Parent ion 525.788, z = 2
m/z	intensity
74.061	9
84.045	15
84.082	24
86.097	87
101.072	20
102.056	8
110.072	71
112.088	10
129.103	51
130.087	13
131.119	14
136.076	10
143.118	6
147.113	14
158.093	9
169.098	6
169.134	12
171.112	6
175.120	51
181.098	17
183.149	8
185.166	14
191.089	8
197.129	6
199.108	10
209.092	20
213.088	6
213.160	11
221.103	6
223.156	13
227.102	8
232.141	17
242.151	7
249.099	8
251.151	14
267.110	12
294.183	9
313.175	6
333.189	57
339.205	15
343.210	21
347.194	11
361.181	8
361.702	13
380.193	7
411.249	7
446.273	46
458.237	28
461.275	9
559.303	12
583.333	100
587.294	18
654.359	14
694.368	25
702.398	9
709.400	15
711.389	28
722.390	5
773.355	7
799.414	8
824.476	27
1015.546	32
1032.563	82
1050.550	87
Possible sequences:
1. EPLQHITGR (99%)
PTMs: none | Calculated mass: 1049.5618 Da | Matched intensity: 52% | Bond coverage: 7 of 8 | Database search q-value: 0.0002 | From protein: Release factor glutamine methyltransferase (prmC2, A0ABY3YY74) | Protein positions: 84-92 | Order not fixed by the main ion series: E1-P2
Annotated peaks:
74.061	9	imm(T)
84.045	15	imm(E-H2O)
84.082	24	unassigned
86.097	87	imm(L/I)
101.072	20	imm(Q)
102.056	8	a1
110.072	71	imm(H)
112.088	10	imm(R-NH3)
129.103	51	unassigned
130.087	13	unassigned
131.119	14	unassigned
136.076	10	unassigned
143.118	6	unassigned
147.113	14	unassigned
158.093	9	y1-NH3
169.098	6	unassigned
169.134	12	unassigned
171.112	6	unassigned
175.120	51	y1
181.098	17	unassigned
183.149	8	unassigned
185.166	14	unassigned
191.089	8	unassigned
197.129	6	unassigned
199.108	10	a2
209.092	20	b2-H2O
213.088	6	unassigned
213.160	11	unassigned
221.103	6	unassigned
223.156	13	internal HI-CO
227.102	8	b2
232.141	17	y2
242.151	7	internal LQ
249.099	8	unassigned
251.151	14	internal HI
267.110	12	unassigned
294.183	9	unassigned
313.175	6	unassigned
333.189	57	y3
339.205	15	internal PLQ
343.210	21	unassigned
347.194	11	y6-H2O^2
361.181	8	unassigned
361.702	13	unassigned
380.193	7	unassigned
411.249	7	unassigned
446.273	46	y4
458.237	28	unassigned
461.275	9	unassigned
559.303	12	unassigned
583.333	100	y5
587.294	18	b5-H2O
654.359	14	unassigned
694.368	25	y6-NH3
702.398	9	unassigned
709.400	15	unassigned
711.389	28	y6
722.390	5	unassigned
773.355	7	unassigned
799.414	8	unassigned
824.476	27	y7
1015.546	32	unassigned
1032.563	82	unassigned
1050.550	87	unassigned

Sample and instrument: Source organism: Streptomyces rimosus subsp. rimosus. Conditions of this sample: material: cells. Digestion was done with trypsin. The instrument was Q Exactive HF. Charge deconvolution was applied to those fragments whose charge was readable.